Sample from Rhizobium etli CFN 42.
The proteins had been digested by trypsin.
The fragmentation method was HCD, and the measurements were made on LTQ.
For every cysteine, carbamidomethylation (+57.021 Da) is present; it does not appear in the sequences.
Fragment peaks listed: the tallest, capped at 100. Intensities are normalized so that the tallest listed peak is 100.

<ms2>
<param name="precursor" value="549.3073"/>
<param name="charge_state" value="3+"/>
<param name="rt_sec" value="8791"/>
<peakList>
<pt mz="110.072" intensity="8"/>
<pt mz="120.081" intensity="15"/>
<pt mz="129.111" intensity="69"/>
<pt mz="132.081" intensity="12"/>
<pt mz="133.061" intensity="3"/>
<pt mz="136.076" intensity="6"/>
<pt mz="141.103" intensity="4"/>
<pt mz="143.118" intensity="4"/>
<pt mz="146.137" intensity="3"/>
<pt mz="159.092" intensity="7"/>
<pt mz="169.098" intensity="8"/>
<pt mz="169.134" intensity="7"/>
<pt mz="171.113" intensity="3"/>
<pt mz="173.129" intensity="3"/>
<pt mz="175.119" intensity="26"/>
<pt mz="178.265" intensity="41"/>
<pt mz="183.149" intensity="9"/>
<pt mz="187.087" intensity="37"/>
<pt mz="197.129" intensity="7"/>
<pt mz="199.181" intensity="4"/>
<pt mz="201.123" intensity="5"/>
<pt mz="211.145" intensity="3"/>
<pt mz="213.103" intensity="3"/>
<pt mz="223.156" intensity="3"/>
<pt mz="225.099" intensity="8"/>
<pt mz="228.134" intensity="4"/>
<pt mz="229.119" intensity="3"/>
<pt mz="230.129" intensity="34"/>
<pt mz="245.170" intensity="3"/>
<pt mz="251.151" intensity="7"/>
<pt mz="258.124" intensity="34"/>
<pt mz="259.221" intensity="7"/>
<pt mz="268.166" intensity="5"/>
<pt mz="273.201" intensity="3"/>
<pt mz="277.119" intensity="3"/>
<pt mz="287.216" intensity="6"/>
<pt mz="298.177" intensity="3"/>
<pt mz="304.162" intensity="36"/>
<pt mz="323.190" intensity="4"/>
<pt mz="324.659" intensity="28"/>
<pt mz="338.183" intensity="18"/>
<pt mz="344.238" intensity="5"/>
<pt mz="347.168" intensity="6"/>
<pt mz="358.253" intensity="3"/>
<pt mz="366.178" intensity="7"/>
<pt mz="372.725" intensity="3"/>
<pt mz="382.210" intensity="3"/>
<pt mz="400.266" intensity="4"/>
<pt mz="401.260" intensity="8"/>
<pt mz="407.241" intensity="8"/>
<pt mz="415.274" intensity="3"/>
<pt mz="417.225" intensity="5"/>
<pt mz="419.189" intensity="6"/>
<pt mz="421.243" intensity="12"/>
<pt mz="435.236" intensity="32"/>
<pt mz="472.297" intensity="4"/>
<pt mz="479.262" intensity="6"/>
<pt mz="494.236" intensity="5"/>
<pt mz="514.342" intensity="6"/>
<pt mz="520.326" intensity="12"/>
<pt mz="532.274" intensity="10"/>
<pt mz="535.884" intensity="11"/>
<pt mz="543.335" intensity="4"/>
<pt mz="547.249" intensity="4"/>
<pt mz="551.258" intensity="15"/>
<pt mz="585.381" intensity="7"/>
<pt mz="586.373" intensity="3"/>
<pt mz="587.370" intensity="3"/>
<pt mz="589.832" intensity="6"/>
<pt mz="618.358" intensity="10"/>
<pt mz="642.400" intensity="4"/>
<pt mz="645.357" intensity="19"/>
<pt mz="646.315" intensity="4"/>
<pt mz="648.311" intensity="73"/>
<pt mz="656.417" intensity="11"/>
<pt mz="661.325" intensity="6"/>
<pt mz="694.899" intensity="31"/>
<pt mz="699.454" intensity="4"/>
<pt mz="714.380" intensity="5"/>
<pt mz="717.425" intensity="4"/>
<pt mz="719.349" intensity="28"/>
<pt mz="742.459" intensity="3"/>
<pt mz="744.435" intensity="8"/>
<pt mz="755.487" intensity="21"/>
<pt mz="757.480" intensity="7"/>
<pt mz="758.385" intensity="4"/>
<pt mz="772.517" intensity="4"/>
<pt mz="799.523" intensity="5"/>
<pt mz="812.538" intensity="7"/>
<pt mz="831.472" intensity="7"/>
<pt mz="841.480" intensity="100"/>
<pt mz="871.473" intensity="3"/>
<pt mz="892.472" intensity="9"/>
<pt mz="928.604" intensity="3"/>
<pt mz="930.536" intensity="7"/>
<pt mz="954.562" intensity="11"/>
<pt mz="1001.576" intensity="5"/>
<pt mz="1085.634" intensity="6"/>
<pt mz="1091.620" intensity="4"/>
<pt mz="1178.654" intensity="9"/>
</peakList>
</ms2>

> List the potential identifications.
  AWPISHIPVLIDER [secure]

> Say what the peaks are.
{"110.072": "imm. H", "159.092": "imm. W", "175.119": "y1", "230.129": "a2", "258.124": "b2", "298.177": "internal-PIS", "304.162": "y2", "338.183": "internal-ISH", "419.189": "y3", "421.243": "y7 2+", "435.236": "internal-PISH", "532.274": "y4", "589.832": "y10 2+", "645.357": "y5", "694.899": "y12 2+", "841.480": "y7", "954.562": "y8", "1091.620": "y9", "1178.654": "y10"}